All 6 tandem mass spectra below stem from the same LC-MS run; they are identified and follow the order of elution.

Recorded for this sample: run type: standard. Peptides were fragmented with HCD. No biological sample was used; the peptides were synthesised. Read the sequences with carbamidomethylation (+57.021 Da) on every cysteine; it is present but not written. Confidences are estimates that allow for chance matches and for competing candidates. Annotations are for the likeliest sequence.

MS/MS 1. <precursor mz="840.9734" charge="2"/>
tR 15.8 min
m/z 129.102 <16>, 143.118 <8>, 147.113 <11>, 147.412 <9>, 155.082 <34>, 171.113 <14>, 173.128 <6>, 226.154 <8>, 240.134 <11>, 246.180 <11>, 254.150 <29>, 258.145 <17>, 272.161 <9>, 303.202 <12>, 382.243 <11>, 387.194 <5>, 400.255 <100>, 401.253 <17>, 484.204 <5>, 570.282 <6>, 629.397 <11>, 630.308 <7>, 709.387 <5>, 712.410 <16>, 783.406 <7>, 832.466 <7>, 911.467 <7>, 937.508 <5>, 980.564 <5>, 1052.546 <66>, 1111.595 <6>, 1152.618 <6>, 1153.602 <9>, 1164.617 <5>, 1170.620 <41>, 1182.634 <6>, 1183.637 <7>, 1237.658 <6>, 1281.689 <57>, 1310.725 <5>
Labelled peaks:
147.11,y1 +K
246.18,y2 +V
303.20,y3 +G
400.26,y4 +P
629.40,y6 +TK
1310.73,y12
171.11,b2 +VA
258.15,b3 +S
712.41,b7
1052.55,b10 +PQD
1153.60,b11 +T
1281.69,b12 +K
129.10,y1-H2O
382.24,y4-H2O
240.13,b3-H2O
709.39,b14-H2O++
143.12,a2
832.47,precursor-NH3++
155.08,int PG
226.15,int KP
254.15,int PGV
272.16,int ASI
Assignment: VASIQGRPQDTKPGVK, 99%

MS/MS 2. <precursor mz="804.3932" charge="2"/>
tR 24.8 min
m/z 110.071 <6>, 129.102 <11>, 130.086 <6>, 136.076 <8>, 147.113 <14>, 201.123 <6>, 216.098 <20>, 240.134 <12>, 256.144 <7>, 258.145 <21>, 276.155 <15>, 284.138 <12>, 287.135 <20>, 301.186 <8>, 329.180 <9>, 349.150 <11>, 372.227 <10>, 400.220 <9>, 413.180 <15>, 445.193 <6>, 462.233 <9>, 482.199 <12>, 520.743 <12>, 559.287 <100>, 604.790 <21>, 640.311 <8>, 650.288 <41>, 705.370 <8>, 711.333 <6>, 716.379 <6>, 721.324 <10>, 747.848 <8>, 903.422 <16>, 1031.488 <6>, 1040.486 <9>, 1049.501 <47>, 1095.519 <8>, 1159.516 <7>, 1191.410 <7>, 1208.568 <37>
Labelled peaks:
147.11,y1 +K
276.16,y2 +E
462.23,y3 +W
559.29,y4 +P
903.42,y8
1040.49,y9 +H
520.74,y9++
1208.57,y11 +PA
604.79,y11++
640.31,y12++ +A
747.85,y15++ +SGA
201.12,b2 +LS
258.15,b3 +G
329.18,b4 +A
400.22,b5 +A
705.37,b8 +PAH
1049.50,b12
129.10,y1-H2O
130.09,y1-NH3
240.13,b3-H2O
1031.49,b12-H2O
301.19,a4
372.23,a5
216.10,int SGA
256.14,int PW-CO
284.14,int PW
287.14,int SGAA
413.18,int PWE
110.07,imm H
Assignment: LSGAAPAHSAADPWEK, 99%

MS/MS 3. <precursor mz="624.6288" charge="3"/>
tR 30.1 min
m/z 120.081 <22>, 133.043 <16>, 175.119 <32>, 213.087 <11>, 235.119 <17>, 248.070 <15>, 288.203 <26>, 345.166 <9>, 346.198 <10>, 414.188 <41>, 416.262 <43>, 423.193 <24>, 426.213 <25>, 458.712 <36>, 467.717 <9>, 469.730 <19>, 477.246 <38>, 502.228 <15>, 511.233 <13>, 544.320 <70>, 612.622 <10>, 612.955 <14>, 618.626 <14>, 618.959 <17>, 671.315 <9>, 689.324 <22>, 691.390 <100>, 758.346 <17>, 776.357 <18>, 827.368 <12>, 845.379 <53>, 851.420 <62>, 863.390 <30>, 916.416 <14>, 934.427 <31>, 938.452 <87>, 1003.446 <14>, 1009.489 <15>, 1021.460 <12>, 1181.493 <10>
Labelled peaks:
175.12,y1 +R
288.20,y2 +L
416.26,y3 +Q
544.32,y4 +Q
691.39,y5 +F
346.20,y5++
851.42,y6 +C
426.21,y6++
938.45,y7 +S
469.73,y7++
1009.49,y8 +A
235.12,b2 +HP
477.25,b4 +LE
689.32,b6 +PD
345.17,b6++
776.36,b7 +S
863.39,b8 +S
934.43,b9 +A
467.72,b9++
1021.46,b10 +S
511.23,b10++
1181.49,b11 +C
671.32,b6-H2O
758.35,b7-H2O
845.38,b8-H2O
423.19,b8-H2O++
916.42,b9-H2O
458.71,b9-H2O++
1003.45,b10-H2O
502.23,b10-H2O++
618.63,precursor-H2O+++
618.96,precursor-NH3+++
213.09,int PD
248.07,int SC
120.08,imm F
133.04,imm C(cam)
Assignment: HPLEPDSSASCFQQLR, 99%

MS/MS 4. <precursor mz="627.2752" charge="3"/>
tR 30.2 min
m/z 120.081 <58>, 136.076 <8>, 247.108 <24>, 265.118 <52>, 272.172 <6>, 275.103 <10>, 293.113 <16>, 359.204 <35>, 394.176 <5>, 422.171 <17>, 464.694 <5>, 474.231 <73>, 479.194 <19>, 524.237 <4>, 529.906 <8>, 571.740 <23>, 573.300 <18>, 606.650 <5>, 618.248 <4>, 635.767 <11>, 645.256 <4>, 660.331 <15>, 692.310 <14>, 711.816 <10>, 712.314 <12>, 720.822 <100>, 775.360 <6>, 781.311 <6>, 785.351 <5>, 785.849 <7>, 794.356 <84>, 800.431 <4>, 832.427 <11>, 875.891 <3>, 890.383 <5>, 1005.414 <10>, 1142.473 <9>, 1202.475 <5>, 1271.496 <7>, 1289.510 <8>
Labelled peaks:
272.17,y2 +PR
359.20,y3 +S
474.23,y4 +D
573.30,y5 +V
660.33,y6 +S
775.36,y7 +D
890.38,y8 +D
1005.41,y9 +D
1142.47,y10 +H
571.74,y10++
635.77,y11++ +Q
692.31,y12++ +L
720.82,y13++ +G
794.36,y14++ +F
529.91,y14+++
875.89,y15++ +Y
293.11,b2 +EY
711.82,y13-H2O++
712.31,y13-NH3++
785.35,y14-H2O++
785.85,y14-NH3++
275.10,b2-H2O
422.17,b3-H2O
479.19,b4-H2O
1202.48,b10-H2O
1289.51,b11-H2O
645.26,b11-H2O++
265.12,a2
120.08,imm F
136.08,imm Y
Assignment: EYFGLQHDDDSVDSPR, 99%

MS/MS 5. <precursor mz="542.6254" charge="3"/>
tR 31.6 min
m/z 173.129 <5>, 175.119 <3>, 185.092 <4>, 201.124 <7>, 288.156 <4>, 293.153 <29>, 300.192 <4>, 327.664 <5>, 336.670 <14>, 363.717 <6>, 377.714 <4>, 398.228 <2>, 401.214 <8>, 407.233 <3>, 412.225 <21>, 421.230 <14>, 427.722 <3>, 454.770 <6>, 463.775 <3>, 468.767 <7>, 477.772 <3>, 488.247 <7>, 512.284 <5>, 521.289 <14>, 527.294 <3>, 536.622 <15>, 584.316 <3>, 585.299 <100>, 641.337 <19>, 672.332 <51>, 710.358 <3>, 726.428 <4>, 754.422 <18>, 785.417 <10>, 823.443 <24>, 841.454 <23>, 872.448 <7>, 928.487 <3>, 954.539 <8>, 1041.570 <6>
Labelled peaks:
175.12,y1 +R
401.21,y3 +PE
488.25,y4 +S
585.30,y5 +P
293.15,y5++
672.33,y6 +S
336.67,y6++
785.42,y7 +L
872.45,y8 +S
527.29,b5
584.32,b6 +G
641.34,b7 +G
754.42,b8 +L
377.71,b8++
841.45,b9 +S
421.23,b9++
954.54,b10 +L
477.77,b10++
1041.57,b11 +S
521.29,b11++
327.66,y6-H2O++
427.72,y8-H2O++
823.44,b9-H2O
412.23,b9-H2O++
468.77,b10-H2O++
512.28,b11-H2O++
726.43,a8
536.62,precursor-H2O+++
173.13,int LS-CO
185.09,int SP
201.12,int LS
288.16,int SLS
Assignment: ARGEIGGLSLSPSPER, 99%

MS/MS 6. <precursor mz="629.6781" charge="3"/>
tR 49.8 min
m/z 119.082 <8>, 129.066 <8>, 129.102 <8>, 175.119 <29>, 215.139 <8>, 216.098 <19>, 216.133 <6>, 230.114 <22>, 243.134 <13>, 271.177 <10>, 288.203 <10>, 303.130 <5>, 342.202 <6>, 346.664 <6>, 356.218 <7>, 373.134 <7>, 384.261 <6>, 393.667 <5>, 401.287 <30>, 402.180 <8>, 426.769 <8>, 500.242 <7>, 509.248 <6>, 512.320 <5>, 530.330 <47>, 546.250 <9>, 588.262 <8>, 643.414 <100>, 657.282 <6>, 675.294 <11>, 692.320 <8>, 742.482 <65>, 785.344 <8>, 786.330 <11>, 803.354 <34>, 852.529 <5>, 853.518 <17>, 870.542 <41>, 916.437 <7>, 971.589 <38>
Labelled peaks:
175.12,y1 +R
288.20,y2 +L
401.29,y3 +L
530.33,y4 +E
643.41,y5 +L
742.48,y6 +V
870.54,y7 +Q
971.59,y8 +T
216.10,b2 +TN
303.13,b3 +S
546.25,b5 +KD
675.29,b6 +E
803.35,b7 +Q
402.18,b7++
916.44,b8 +I
509.25,b9++ +T
271.18,y2-NH3
384.26,y3-NH3
512.32,y4-H2O
852.53,y7-H2O
853.52,y7-NH3
426.77,y7-H2O++
657.28,b6-H2O
785.34,b7-H2O
786.33,b7-NH3
393.67,b7-NH3++
500.24,b9-H2O++
215.14,int IT
216.13,int SK
230.11,int TQ
243.13,int LE
342.20,int VLE
356.22,int LEL
373.13,int DEQ
Assignment: TNSKDEQITQVLELLR, 99%